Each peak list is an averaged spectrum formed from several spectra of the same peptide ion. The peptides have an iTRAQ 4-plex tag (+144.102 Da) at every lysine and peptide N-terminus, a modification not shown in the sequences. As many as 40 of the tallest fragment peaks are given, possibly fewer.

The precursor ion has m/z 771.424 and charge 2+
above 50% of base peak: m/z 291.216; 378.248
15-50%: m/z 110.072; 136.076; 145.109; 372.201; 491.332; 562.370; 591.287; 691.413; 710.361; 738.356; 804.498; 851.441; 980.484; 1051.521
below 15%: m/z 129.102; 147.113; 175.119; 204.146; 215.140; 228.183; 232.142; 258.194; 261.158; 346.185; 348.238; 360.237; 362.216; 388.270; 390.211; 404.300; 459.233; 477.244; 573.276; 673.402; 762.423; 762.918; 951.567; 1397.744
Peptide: SGTSNFLEAISK 99%
Mods: only the fixed ones | Calculated mass: 1540.8341 Da | Backbone bonds with an ion: 10 of 11
What each peak is: 291.216 y1, 378.248 y2, 491.332 y3, 562.370 y4, 691.413 y5, 804.498 y6, 951.567 y7, 232.142 b1, 390.211 b3, 477.244 b4, 591.287 b5, 738.356 b6, 851.441 b7, 980.484 b8, 1051.521 b9, 360.237 y2-H2O, 673.402 y5-H2O, 372.201 b3-H2O, 459.233 b4-H2O, 573.276 b5-H2O, 204.146 a1, 362.216 a3, 710.361 a6, 762.423 prec-H2O++, 762.918 prec-NH3++, 261.158 internal FL, 145.109 whole tag

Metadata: Source species: Plasmodium falciparum. The fragmentation method was HCD.